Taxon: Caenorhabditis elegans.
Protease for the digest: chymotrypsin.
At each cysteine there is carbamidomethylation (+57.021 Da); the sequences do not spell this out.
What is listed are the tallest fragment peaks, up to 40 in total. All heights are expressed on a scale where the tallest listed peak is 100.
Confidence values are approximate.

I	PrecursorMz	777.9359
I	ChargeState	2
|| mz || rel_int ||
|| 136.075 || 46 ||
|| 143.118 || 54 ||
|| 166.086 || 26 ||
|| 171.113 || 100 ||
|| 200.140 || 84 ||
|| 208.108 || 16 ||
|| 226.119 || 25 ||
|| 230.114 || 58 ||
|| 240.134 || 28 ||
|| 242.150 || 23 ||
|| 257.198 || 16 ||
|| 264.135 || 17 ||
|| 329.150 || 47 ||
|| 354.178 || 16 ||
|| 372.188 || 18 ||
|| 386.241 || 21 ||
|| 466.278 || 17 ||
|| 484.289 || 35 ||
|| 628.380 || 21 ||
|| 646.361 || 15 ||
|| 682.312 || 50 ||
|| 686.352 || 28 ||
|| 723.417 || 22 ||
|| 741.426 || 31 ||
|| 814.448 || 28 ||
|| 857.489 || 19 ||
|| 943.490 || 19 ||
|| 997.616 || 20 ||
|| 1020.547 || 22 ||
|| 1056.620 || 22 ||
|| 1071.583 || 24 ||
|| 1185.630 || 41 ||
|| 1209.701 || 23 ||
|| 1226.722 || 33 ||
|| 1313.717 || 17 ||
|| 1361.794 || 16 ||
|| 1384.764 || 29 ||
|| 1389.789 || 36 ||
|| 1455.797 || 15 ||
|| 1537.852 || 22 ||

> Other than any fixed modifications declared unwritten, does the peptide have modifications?
Modifications to report: none.

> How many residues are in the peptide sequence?
The peptide has 13 residues.

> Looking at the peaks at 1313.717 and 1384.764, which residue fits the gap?
The spacing comes out at 71.047. That corresponds to alanine (A), residue mass 71.037.

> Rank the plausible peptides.
VAAKNKEKKTQYF
Conf.: 99%

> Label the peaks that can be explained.
171.113 = b2 | 200.140 = AK internal | 230.114 = TQ internal | 143.118 = a2 | 329.150 = y2 | 136.075 = Y immonium | 1185.630 = y9 | 1389.789 = b12 | 484.289 = b5 | 1226.722 = b11 | 741.426 = b7 | 1384.764 = y11 | 686.352 = y5 | 814.448 = y6 | 166.086 = y1 | 1071.583 = y8 | 1209.701 = b11-NH3 | 242.150 = b3 | 723.417 = b7-H2O | 386.241 = KEK internal | 997.616 = b9 | 943.490 = y7 | 372.188 = NKE internal | 466.278 = b5-H2O | 1313.717 = y10 | 1361.794 = a12 | 257.198 = KK internal | 354.178 = NKE-H2O internal | 1455.797 = y12

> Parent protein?
Large ribosomal subunit protein uL30 (rpl-7, O01802), residues 35 to 47.

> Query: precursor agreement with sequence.
+0.4 ppm, based on a calculated m/z of 777.9356.

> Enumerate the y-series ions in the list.
y1, y2, y5, y6, y7, y8, y9, y10, y11 and y12.

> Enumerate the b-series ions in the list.
b2, b3, b5, b7, b9, b11 and b12.